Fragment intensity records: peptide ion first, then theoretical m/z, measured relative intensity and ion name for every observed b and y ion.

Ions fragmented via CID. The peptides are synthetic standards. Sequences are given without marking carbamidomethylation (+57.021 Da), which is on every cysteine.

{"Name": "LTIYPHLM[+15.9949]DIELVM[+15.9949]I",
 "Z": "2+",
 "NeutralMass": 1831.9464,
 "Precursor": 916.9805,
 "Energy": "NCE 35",
 "peakList": [[279.137,225,"y2"],[328.223,8,"b3"],[378.206,151,"y3"],[491.286,129,"b4"],[491.290,129,"y4"],[493.262,10,"b8++"],[550.776,4,"b9++"],[588.339,4,"b5"],[607.318,9,"b10++"],[620.332,105,"y5"],[623.315,6,"y10++"],[671.839,72,"b11++"],[671.841,72,"y11++"],[725.398,14,"b6"],[728.381,155,"b12++"],[733.416,29,"y6"],[753.373,146,"y12++"],[777.915,174,"b13++"],[809.915,114,"y13++"],[838.482,60,"b7"],[848.443,27,"y7"],[851.433,926,"b14++"],[860.438,18,"y14++"],[985.518,62,"b8"],[995.479,19,"y8"],[1100.544,46,"b9"],[1108.563,18,"y9"],[1213.629,284,"b10"],[1245.622,17,"y10"],[1342.671,510,"b11"],[1342.675,510,"y11"],[1455.755,359,"b12"],[1505.738,41,"y12"],[1554.824,999,"b13"],[1618.822,5,"y13"],[1701.859,1,"b14"],[1719.870,3,"y14"]]}

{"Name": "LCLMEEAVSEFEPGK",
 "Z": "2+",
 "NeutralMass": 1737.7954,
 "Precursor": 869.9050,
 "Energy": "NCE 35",
 "peakList": [[274.122,45,"b2"],[301.187,445,"y3"],[387.206,89,"b3"],[397.190,4,"y7++"],[430.230,187,"y4"],[446.724,9,"y8++"],[482.243,12,"y9++"],[518.247,45,"b4"],[546.764,9,"y10++"],[577.298,203,"y5"],[611.285,1,"y11++"],[647.289,73,"b5"],[676.806,10,"y12++"],[706.341,243,"y6"],[733.348,22,"y13++"],[776.332,120,"b6"],[793.373,979,"y7"],[813.363,37,"y14++"],[847.369,285,"b7"],[892.441,329,"y8"],[946.437,591,"b8"],[963.478,320,"y9"],[1033.469,113,"b9"],[1092.521,455,"y10"],[1162.512,116,"b10"],[1221.563,267,"y11"],[1309.580,283,"b11"],[1352.604,236,"y12"],[1438.623,999,"b12"],[1465.688,286,"y13"],[1535.676,18,"b13"],[1592.697,31,"b14"],[1625.719,1,"y14"]]}

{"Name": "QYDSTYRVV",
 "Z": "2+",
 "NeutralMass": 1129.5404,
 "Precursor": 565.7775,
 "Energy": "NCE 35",
 "peakList": [[217.155,219,"y2"],[292.129,196,"b2"],[319.187,10,"y5++"],[362.703,9,"y6++"],[373.256,628,"y3"],[407.156,75,"b3"],[420.217,93,"y7++"],[457.704,85,"b7++"],[494.188,71,"b4"],[507.238,836,"b8++"],[536.319,999,"y4"],[595.236,45,"b5"],[637.367,522,"y5"],[724.399,437,"y6"],[758.299,16,"b6"],[839.426,668,"y7"],[914.400,112,"b7"],[1002.489,25,"y8"],[1013.469,21,"b8"]]}

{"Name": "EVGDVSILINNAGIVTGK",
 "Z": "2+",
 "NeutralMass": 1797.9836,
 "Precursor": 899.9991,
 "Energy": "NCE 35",
 "peakList": [[286.140,5,"b3"],[305.182,150,"y3"],[401.167,31,"b4"],[404.250,257,"y4"],[437.243,8,"y9++"],[500.235,78,"b5"],[517.334,48,"y5"],[550.327,8,"y11++"],[574.356,203,"y6"],[587.267,38,"b6"],[645.393,110,"y7"],[650.385,9,"y13++"],[700.351,124,"b7"],[757.433,7,"y15++"],[759.436,200,"y8"],[785.944,62,"y16++"],[813.435,214,"b8"],[873.479,885,"y9"],[926.519,141,"b9"],[986.563,765,"y10"],[1040.562,55,"b10"],[1099.647,999,"y11"],[1154.605,58,"b11"],[1212.731,178,"y12"],[1225.642,90,"b12"],[1282.664,51,"b13"],[1299.763,387,"y13"],[1395.748,172,"b14"],[1398.832,59,"y14"],[1494.816,144,"b15"],[1513.858,7,"y15"],[1570.880,15,"y16"],[1595.864,107,"b16"],[1652.885,14,"b17"],[1669.948,1,"y17"]]}

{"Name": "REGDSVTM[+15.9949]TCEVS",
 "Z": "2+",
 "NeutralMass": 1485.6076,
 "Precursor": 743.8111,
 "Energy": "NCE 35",
 "peakList": [[286.151,9,"b2"],[334.161,6,"y3"],[343.172,9,"b3"],[458.199,41,"b4"],[494.192,27,"y4"],[497.219,7,"b9++"],[545.231,104,"b5"],[577.234,24,"b10++"],[595.239,38,"y5"],[641.756,234,"b11++"],[644.300,130,"b6"],[691.290,999,"b12++"],[843.322,85,"y7"],[892.383,94,"b8"],[942.391,6,"y8"],[993.431,60,"b9"],[1029.423,8,"y9"],[1153.461,47,"b10"],[1201.471,4,"y11"],[1282.504,62,"b11"]]}

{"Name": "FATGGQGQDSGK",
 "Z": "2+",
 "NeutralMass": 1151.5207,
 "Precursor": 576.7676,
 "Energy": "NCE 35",
 "peakList": [[204.134,35,"y2"],[219.113,126,"b2"],[291.166,153,"y3"],[296.140,2,"y6++"],[320.160,125,"b3"],[360.170,46,"y7++"],[377.182,37,"b4"],[406.193,115,"y4"],[417.191,17,"y9++"],[434.203,70,"b5"],[467.715,999,"y10++"],[503.233,82,"y11++"],[534.252,64,"y5"],[562.262,85,"b6"],[591.273,325,"y6"],[619.283,15,"b7"],[719.332,115,"y7"],[747.342,47,"b8"],[776.353,234,"y8"],[833.375,380,"y9"],[862.369,167,"b9"],[934.422,478,"y10"],[949.401,39,"b10"],[1005.460,31,"y11"],[1006.422,30,"b11"]]}

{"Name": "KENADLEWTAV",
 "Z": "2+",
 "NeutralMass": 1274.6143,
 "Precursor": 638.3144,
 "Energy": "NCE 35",
 "peakList": [[189.123,43,"y2"],[258.145,12,"b2"],[290.171,89,"y3"],[336.172,1,"b6++"],[372.188,14,"b3"],[443.225,74,"b4"],[476.250,232,"y4"],[493.733,23,"b8++"],[544.256,264,"b9++"],[558.252,126,"b5"],[579.775,999,"b10++"],[605.293,180,"y5"],[671.336,276,"b6"],[718.377,54,"y6"],[800.378,440,"b7"],[833.404,63,"y7"],[904.441,13,"y8"],[986.458,357,"b8"],[1018.484,16,"y9"],[1087.505,443,"b9"],[1147.527,5,"y10"],[1158.543,125,"b10"]]}

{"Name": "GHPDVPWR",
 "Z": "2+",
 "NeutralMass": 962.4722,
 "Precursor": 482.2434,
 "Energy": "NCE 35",
 "peakList": [[175.119,5,"y1"],[195.088,405,"b2"],[204.087,1,"b4++"],[279.163,1,"y4++"],[292.140,4,"b3"],[302.148,1,"b6++"],[336.677,1,"y5++"],[361.198,1,"y2"],[385.203,50,"y6++"],[395.188,2,"b7++"],[407.167,23,"b4"],[453.733,29,"y7++"],[458.251,33,"y3"],[506.236,22,"b5"],[557.319,89,"y4"],[603.289,2,"b6"],[672.346,15,"y5"],[769.399,999,"y6"],[789.368,6,"b7"]]}

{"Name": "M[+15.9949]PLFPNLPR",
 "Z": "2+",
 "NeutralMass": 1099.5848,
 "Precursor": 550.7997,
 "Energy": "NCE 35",
 "peakList": [[175.119,10,"y1"],[245.095,157,"b2"],[250.153,1,"y4++"],[272.172,85,"y2"],[298.679,49,"y5++"],[358.180,312,"b3"],[372.214,9,"y6++"],[385.256,24,"y3"],[428.756,12,"y7++"],[477.282,115,"y8++"],[499.299,32,"y4"],[505.248,425,"b4"],[596.352,999,"y5"],[602.301,5,"b5"],[716.344,5,"b6"],[743.420,715,"y6"],[829.428,48,"b7"],[856.504,236,"y7"],[926.480,3,"b8"],[953.557,43,"y8"]]}

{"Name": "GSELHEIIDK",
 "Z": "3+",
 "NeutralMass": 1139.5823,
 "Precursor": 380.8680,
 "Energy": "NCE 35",
 "peakList": [[131.574,1,"y2++"],[145.061,85,"b2"],[147.113,24,"y1"],[188.116,3,"y3++"],[244.658,6,"y4++"],[262.140,45,"y2"],[262.627,45,"b5++"],[274.103,10,"b3"],[309.179,9,"y5++"],[327.148,26,"b6++"],[375.224,15,"y3"],[377.708,1,"y6++"],[383.690,5,"b7++"],[387.187,3,"b4"],[434.250,419,"y7++"],[440.232,5,"b8++"],[497.746,27,"b9++"],[498.772,999,"y8++"],[524.246,7,"b5"],[542.288,21,"y9++"],[617.350,36,"y5"],[653.289,2,"b6"],[754.409,4,"y6"],[766.373,5,"b7"],[879.457,1,"b8"],[994.484,1,"b9"]]}

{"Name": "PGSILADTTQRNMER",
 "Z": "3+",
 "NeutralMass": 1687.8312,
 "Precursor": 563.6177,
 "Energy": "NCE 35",
 "peakList": [[175.119,26,"y1"],[218.105,5,"y3++"],[242.114,79,"b3"],[275.126,15,"y4++"],[304.162,7,"y2"],[353.177,8,"y5++"],[355.198,77,"b4"],[417.206,20,"y6++"],[435.202,21,"y3"],[468.282,101,"b5"],[518.254,537,"y8++"],[539.319,66,"b6"],[549.245,203,"y4"],[570.804,4,"b11++"],[575.767,75,"y9++"],[611.286,609,"y10++"],[627.826,12,"b12++"],[654.346,109,"b7"],[667.828,999,"y11++"],[693.346,31,"b13++"],[705.346,15,"y5"],[724.370,266,"y12++"],[755.393,8,"b8"],[757.867,43,"b14++"],[767.886,648,"y13++"],[796.396,750,"y14++"],[833.405,4,"y6"],[856.441,7,"b9"],[934.452,3,"y7"],[984.500,1,"b10"],[1035.500,3,"y8"]]}

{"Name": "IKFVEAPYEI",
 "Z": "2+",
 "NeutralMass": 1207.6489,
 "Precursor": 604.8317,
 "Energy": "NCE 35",
 "peakList": [[242.186,102,"b2"],[261.145,70,"y2"],[309.186,1,"b5++"],[389.255,40,"b3"],[393.231,6,"b7++"],[424.208,34,"y3"],[474.763,42,"b8++"],[488.323,300,"b4"],[521.261,999,"y4"],[539.284,681,"b9++"],[548.290,15,"y9++"],[592.298,701,"y5"],[617.366,481,"b5"],[688.403,991,"b6"],[721.340,231,"y6"],[785.456,57,"b7"],[820.409,27,"y7"],[948.519,297,"b8"],[967.477,321,"y8"],[1077.562,503,"b9"],[1095.572,21,"y9"]]}